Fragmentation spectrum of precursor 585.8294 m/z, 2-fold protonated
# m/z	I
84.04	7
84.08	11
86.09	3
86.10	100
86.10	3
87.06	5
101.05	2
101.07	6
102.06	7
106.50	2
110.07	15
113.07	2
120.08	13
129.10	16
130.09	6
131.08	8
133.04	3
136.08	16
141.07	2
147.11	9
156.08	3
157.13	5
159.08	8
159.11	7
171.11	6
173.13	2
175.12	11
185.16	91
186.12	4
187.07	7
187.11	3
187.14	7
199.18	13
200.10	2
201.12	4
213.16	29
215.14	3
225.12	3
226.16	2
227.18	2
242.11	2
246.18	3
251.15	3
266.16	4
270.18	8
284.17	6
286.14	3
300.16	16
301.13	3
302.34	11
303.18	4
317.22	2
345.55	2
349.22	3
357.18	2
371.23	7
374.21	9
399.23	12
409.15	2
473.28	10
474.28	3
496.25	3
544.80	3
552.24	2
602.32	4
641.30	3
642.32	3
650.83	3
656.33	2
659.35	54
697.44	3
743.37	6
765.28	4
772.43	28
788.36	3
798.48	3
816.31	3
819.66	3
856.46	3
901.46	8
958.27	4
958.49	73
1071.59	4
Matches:
1. VIGEIGEVAAGR [99%]
Modifications: none
Molecular formula: C50H87N15O17
Calculated monoisotopic mass: 1169.6404 Da
Bonds covered: 10 of 11
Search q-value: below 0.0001
Marked peaks: imm. L/I 86.10, a2 185.16, y10 958.49, y7 659.35, b2 213.16, y8 772.43, internal-IGE 300.16, b4 399.23, y1 175.12, y5 473.28, y4 374.21, y9 901.46, internal-GE-CO 159.08, b3 270.18, a4 371.23, imm. E-H2O 84.04, imm. E 102.06, internal-GE 187.07, internal-IG 171.11, y6 602.32, y3 303.18, y11 1071.59, internal-GEV 286.14, y7-NH3 642.32, internal-AAG 200.10

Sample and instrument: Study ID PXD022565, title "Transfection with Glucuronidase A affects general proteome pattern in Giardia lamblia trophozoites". Organism(s): Giardia duodenalis assemblage B. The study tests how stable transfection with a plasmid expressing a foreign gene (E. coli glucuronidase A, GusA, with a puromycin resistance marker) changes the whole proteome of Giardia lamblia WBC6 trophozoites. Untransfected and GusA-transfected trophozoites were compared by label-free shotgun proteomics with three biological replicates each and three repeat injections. Sample conditions: strain: WBC6; material: trophozoites; genotype: wild type (untransfected); medium: modified TYI-S-33. Protease used: trypsin. Acquisition details: instrument Q Exactive HF, fragmentation HCD.